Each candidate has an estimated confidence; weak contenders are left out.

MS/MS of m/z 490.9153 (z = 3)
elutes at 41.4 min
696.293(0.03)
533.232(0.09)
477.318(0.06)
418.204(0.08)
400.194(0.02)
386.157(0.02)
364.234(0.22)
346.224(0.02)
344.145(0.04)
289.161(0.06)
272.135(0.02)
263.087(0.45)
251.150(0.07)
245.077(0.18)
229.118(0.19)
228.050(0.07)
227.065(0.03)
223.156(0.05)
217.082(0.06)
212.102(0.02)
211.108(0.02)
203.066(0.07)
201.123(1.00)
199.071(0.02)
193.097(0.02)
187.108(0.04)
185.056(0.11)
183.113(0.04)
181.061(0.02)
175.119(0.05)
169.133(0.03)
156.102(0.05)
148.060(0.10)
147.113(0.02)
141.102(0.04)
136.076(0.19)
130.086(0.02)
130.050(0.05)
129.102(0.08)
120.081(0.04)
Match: IIHIPSNYDENR
How sure: 99%
Alternatives: none
PTMs: none
Elemental formula: C64H99N19O21
Calculated monoisotopic mass: 1469.7263 Da
Matched intensity: 23%
Bonds covered: 7 of 11
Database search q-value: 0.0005
Peptide ends: one end was not made by the enzyme
Annotated peaks: 364.234 is b3 | 136.076 is Imm-Y | 533.232 is y4 | 418.204 is y3 | 477.318 is b4 | 289.161 is y2 | 175.119 is y1 | 696.293 is y5 | 272.135 is y2-17 | 400.194 is y3-18 | 346.224 is b3-18

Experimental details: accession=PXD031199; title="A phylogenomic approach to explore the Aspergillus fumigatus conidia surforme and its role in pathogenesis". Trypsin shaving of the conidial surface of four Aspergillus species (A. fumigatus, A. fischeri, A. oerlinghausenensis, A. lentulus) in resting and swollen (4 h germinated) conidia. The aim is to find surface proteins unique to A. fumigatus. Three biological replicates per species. Conditions of this sample: material: conidial surface peptides (trypsin shaving); medium: potato dextrose agar. The peptides come from proteins digested with trypsin. The data come from Q Exactive HF.